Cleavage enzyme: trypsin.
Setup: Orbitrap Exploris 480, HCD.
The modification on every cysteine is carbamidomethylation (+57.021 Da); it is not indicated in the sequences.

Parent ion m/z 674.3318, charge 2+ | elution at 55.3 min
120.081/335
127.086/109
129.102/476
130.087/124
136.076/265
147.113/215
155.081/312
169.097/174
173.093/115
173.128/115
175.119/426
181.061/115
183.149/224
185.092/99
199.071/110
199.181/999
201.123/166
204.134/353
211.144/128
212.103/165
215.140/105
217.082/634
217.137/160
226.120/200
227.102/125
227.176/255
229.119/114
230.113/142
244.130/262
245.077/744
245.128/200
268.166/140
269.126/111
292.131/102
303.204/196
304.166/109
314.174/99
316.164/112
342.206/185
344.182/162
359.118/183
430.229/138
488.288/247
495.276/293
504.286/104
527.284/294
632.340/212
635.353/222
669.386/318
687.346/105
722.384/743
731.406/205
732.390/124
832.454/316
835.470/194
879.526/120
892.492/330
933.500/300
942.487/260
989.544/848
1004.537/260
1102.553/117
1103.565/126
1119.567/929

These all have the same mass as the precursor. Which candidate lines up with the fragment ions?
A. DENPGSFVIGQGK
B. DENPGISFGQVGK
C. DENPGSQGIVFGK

B, peptide DENPGISFGQVGK.

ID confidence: 99%
Identified fragments:
y1+ 147.113
y2+ 204.134
y3+ 303.204
y5+ 488.288
y6+ 635.353
y7+ 722.384
y8+ 835.470
y9+ 892.492
y10+ 989.544
y10++ 495.276
b2+ 245.077
b3+ 359.118
y1-H2O+ 129.102
y1-NH3+ 130.087
a2+ 217.082
int(PGI) 268.166
int(NPG) 269.126
int(SFG) 292.131
immonium F 120.081
Probably co-isolated: IIDATTVQSIER [z=2] - y1+ 175.119, b2+ 227.176, b3+ 342.206, y5+ 632.340, y6+ 731.406, y7+ 832.454, y8+ 933.500, y9+ 1004.537, y10+ 1119.567